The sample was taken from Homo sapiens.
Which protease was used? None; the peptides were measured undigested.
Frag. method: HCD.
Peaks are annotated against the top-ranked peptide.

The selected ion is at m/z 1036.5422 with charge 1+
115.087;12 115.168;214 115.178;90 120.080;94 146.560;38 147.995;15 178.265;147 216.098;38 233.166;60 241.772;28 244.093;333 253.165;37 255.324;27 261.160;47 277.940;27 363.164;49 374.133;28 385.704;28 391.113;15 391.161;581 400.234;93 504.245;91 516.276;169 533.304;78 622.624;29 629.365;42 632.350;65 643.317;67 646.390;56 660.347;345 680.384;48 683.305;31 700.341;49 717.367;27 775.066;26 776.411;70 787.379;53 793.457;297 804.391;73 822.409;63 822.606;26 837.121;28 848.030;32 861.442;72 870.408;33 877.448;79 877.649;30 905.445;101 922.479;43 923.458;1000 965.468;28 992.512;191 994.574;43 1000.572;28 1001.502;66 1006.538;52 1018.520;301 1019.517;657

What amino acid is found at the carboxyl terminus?
Leucine or isoleucine [L/I].

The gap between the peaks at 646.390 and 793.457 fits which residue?
They sit 147.067 apart, and that matches phenylalanine (F) (residue mass 147.068).

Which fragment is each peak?
120.080 (immonium F); 216.098 (a2); 233.166 (internal-FI-CO); 244.093 (b2); 261.160 (internal-FI); 363.164 (a3); 391.161 (b3); 504.245 (b4); 516.276 (y5-NH3); 533.304 (y5); 629.365 (y6-NH3); 632.350 (a5); 643.317 (b5-NH3); 646.390 (y6); 660.347 (b5); 700.341 (b6-NH3); 717.367 (b6); 787.379 (b7-NH3); 793.457 (y7); 877.448 (a8); 905.445 (b8); 1019.517 (precursor-NH3)

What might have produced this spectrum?
NEFIRGSTL, very strong

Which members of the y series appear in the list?
y5, y6 and y7.